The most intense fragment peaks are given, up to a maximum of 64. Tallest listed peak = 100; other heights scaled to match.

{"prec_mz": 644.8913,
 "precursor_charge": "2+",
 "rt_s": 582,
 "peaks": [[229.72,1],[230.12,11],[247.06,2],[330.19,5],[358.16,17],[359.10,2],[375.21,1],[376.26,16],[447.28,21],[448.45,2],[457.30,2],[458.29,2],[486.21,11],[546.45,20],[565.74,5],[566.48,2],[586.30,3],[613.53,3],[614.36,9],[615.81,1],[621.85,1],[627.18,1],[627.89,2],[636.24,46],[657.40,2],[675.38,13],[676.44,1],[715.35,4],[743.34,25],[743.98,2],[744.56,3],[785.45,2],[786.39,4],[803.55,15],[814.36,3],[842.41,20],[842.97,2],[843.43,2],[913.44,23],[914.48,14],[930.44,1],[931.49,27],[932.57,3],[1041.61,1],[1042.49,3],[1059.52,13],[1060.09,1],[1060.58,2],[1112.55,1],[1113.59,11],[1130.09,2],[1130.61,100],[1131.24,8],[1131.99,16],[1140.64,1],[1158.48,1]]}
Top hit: [TMT6plex]-QQQEVAK[TMT6plex] [firm, 99%]
Molecular formula: C50[13C]8H99N13[15N]2O17
Theoretical neutral mass: 1287.7552 Da
Precursor mass error: +9.9 ppm
Share of listed intensity explained: 57%
Protein's organism: Escherichia coli
Observed mass: 1287.768 Da
Peaks accounted for: 330.19: a(1), 358.16: b(1), 359.10: b(1) iso1, 376.26: y(1), 447.28: y(2), 448.45: y(2) iso1, 458.29: a(2), 486.21: b(2), 546.45: y(3), 586.30: a(3), 614.36: b(3), 636.24: precursor-H2O++, 675.38: y(4), 676.44: y(4) iso1, 715.35: a(4), 743.34: b(4), 785.45: y(5)-H2O, 786.39: y(5)-NH3, 803.55: y(5), 814.36: a(5), 842.41: b(5), 913.44: b(6), 931.49: y(6), 932.57: y(6) iso1

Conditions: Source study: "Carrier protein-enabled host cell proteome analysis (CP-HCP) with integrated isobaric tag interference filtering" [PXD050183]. The sample was obtained from Escherichia coli. Conditions of this sample: strain: DH5-alpha; material: cell lysate digest; medium: LB broth. The protease here was trypsin. Peptides were fragmented with CID and the spectra were recorded on Orbitrap Fusion. The fragment scans are low resolution (about ±0.5 m/z).